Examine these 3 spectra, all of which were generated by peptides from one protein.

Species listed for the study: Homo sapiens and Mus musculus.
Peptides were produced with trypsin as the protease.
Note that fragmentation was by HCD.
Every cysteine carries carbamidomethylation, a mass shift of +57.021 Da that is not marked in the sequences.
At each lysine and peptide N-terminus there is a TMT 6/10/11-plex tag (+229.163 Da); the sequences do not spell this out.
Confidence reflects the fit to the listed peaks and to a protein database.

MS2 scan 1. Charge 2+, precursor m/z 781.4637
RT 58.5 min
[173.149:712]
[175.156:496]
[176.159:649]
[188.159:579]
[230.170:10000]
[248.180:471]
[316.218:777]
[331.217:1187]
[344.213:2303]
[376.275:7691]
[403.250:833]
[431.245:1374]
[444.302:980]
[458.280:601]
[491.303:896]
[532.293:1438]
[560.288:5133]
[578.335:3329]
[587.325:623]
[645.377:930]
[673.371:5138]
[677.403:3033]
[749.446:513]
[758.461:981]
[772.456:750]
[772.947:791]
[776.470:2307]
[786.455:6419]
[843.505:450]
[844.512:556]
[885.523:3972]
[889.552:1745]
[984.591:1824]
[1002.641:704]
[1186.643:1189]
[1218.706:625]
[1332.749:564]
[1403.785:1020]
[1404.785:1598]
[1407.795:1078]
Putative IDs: {"NSELLVVSDK": "99%"}
Fragment ions: 230.170 [tag ion]; 316.218 [a1]; 344.213 [b1]; 376.275 [y1]; 403.250 [a2]; 431.245 [b2]; 491.303 [y2]; 532.293 [a3]; 560.288 [b3]; 578.335 [y3]; 645.377 [a4]; 673.371 [b4]; 677.403 [y4]; 758.461 [y5-H2O]; 772.456 [precursor-H2O^2]; 772.947 [precursor-NH3^2]; 776.470 [y5]; 786.455 [b5]; 885.523 [b6]; 889.552 [y6]; 984.591 [b7]; 1002.641 [y7]; 1186.643 [b9]; 1218.706 [y9]

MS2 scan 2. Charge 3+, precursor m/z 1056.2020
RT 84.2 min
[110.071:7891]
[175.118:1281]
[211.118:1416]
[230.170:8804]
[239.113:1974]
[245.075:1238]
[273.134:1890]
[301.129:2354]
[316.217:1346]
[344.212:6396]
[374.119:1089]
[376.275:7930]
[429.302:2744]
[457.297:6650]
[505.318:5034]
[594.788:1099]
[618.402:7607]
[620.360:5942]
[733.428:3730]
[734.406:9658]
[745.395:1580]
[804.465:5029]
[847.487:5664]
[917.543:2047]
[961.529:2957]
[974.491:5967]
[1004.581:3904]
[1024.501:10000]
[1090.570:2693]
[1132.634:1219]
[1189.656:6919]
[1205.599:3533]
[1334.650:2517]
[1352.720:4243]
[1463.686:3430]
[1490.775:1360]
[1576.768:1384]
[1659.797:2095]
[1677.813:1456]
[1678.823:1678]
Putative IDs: {"NIYNLNEDEELTHYGQSLADIEK": "99%"}
Fragment ions: 110.071 [imm H]; 211.118 [internal-TH-CO]; 230.170 [tag ion]; 239.113 [internal-TH]; 245.075 [internal-ED]; 273.134 [internal-HY-CO]; 301.129 [internal-HY]; 316.217 [a1]; 344.212 [b1]; 374.119 [internal-EDE]; 376.275 [y1]; 429.302 [a2]; 457.297 [b2]; 505.318 [y2]; 618.402 [y3]; 620.360 [b3]; 733.428 [y4]; 734.406 [b4]; 745.395 [y11^2]; 804.465 [y5]; 847.487 [b5]; 917.543 [y6]; 961.529 [b6]; 1004.581 [y7]; 1090.570 [b7]; 1132.634 [y8]; 1189.656 [y9]; 1205.599 [b8]; 1334.650 [b9]; 1352.720 [y10]; 1463.686 [b10]; 1576.768 [b11]; 1659.797 [b12-H2O]; 1677.813 [b12]; 1678.823 [b12 13C]

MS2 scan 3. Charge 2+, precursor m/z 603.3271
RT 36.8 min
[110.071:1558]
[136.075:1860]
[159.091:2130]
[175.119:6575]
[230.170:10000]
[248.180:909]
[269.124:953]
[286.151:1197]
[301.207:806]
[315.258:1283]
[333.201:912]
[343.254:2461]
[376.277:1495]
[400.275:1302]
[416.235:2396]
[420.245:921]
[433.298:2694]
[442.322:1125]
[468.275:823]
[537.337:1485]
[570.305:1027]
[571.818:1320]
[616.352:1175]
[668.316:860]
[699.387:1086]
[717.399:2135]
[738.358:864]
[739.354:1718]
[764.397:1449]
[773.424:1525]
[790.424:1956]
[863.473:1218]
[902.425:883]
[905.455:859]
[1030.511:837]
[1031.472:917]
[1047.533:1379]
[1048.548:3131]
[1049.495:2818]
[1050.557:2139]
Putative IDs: {"ADVTTWQR": "99%"}
Fragment ions: 159.091 [imm W]; 175.119 [y1]; 230.170 [tag ion]; 286.151 [y2-NH3]; 301.207 [b1]; 416.235 [b2]; 616.352 [b4]; 699.387 [b5-H2O]; 717.399 [b5]; 790.424 [y6]; 905.455 [y7]

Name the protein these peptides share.
Nucleolar protein 14 (Nop14, Q8R3N1, Mus musculus).

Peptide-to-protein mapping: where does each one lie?
NIYNLNEDEELTHYGQSLADIEK (117-139), NSELLVVSDK (647-656), ADVTTWQR (657-664).

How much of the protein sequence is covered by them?
41 of the 860 residues, or 5%.